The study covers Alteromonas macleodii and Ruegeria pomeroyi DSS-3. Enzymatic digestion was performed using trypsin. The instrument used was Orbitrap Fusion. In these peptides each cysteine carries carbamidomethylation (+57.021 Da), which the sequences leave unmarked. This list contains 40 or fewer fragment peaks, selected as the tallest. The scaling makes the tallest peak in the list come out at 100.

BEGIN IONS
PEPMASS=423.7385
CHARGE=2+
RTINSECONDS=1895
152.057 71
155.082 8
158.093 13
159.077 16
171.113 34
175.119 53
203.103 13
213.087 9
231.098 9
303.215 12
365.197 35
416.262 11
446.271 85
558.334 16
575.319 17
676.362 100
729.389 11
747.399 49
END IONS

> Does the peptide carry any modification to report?
No, none to report.

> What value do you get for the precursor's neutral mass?
The m/z less the proton mass (1.00728), all multiplied by 2, is 845.462 Da.

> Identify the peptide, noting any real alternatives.
VATEATVR
Match probability: 99%

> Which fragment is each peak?
  158.093 y(1)-NH3
  171.113 b(2)
  175.119 y(1)
  203.103 internal TE-CO
  213.087 internal TE-H2O
  231.098 internal TE
  365.197 y(7)-H2O(2+)
  446.271 y(4)
  575.319 y(5)
  676.362 y(6)
  729.389 y(7)-H2O
  747.399 y(7)

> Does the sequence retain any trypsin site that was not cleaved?
Count: 0.

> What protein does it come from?
Efflux transporter, RND family, MFP subunit (SPO2331, Q5LR01, Ruegeria pomeroyi), residues 200 to 207.

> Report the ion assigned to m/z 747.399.
What appears at m/z 747.399 is y(7), namely the last 7 residues (ATEATVR), charge 1+.

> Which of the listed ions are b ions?
b2.